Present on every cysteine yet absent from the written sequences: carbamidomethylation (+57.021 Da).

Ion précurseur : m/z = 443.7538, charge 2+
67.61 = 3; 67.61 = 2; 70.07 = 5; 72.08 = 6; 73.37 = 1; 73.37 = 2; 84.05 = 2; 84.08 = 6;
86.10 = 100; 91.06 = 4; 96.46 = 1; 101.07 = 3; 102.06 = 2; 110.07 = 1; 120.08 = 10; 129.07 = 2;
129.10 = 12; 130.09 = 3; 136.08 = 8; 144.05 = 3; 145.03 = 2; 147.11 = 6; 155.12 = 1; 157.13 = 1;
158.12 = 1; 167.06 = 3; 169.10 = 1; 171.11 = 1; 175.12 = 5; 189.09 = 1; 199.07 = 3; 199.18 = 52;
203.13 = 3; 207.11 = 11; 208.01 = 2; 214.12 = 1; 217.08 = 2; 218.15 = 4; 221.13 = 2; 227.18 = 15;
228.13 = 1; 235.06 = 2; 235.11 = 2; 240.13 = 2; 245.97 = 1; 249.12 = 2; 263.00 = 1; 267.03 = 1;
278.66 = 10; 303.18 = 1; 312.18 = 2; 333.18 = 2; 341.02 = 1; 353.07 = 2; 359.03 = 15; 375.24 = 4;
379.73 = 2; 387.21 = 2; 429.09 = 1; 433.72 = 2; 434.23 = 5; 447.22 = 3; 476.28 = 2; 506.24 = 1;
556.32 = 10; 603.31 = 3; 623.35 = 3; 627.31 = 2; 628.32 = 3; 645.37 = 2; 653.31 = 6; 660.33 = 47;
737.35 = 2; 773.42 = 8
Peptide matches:
1) LLGGVNDAK [0.99]
Modified residues: none | Protein: Eukaryotic translation initiation factor 3 subunit K (WBGene00092209, A0A8R1Y8K4) | Position in protein: 2178-2186 | Measured neutral mass: 885.493 Da | Order not fixed by the main ion series: G4-V5
Assignments:
86.10	imm(L/I)
199.18	a2
660.33	y7
227.18	b2
129.10	y1-H2O
773.42	y8
147.11	y1
72.08	imm(V)
84.08	imm(K-NH3)
218.15	y2
130.09	y1-NH3
603.31	y6
447.22	y4
387.21	y8++
333.18	y3
171.11	internal LG
228.13	internal LGG
214.12	internal VN

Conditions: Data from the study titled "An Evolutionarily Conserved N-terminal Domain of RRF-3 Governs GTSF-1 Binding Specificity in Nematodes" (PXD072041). Organisms in this study: Caenorhabditis briggsae and Pristionchus pacificus. The sample: material: whole animals (gravid adults); genotype: wild type; treatment: IgG control (rabbit IgG); time: adult; extract: immunoprecipitation. Digest: trypsin. Tandem mass spectra were obtained on Q Exactive Plus by means of HCD fragmentation.